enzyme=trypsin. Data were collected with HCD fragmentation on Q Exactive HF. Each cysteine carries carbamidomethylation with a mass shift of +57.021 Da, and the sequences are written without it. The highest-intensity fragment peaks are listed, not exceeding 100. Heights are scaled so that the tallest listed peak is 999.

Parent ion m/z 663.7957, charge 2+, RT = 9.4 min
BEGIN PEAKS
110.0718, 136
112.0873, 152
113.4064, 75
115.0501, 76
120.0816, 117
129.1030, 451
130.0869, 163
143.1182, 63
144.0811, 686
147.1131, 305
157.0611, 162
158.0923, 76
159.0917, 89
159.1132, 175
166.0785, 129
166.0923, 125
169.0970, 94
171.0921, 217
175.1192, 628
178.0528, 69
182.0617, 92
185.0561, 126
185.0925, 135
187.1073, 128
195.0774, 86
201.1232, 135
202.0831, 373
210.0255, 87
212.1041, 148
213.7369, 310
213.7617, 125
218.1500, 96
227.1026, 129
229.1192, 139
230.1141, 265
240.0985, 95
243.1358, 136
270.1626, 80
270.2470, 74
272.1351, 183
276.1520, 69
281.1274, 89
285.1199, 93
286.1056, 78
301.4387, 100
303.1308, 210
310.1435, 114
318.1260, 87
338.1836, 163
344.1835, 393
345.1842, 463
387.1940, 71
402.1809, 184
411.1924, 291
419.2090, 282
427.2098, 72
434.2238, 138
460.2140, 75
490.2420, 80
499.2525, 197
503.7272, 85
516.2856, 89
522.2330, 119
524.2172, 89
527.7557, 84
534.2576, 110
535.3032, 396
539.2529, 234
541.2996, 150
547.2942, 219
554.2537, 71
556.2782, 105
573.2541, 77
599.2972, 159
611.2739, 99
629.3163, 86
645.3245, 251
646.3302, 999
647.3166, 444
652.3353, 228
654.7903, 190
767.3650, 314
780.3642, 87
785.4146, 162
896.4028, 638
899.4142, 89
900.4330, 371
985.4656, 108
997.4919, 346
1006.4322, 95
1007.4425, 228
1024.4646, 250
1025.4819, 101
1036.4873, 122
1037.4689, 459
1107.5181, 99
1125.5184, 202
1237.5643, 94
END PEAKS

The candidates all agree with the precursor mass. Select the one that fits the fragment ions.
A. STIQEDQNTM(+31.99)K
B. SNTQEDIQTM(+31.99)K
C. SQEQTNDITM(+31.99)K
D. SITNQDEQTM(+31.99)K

Option B. Matched fragment ions of the b and y series: 3 for A, 11 for B, 3 for C and 5 for D.

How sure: good, 90%
Fragment ions: 896.4028 y7, 129.1030 y1-H2O, 202.0831 b2, 767.3650 y6, 147.1131 y1, 411.1924 y3, 1024.4646 y8, 539.2529 y4, 652.3353 y5, 1007.4425 y8-NH3, 303.1308 b3, 1125.5184 y9, 654.7903 p-H2O²⁺, 130.0869 y1-NH3, 185.0561 b2-NH3, 310.1435 y2, 611.2739 y10-H2O²⁺, 285.1199 b3-H2O, 503.7272 y8-H2O²⁺, 286.1056 b3-NH3, 554.2537 y9-H2O²⁺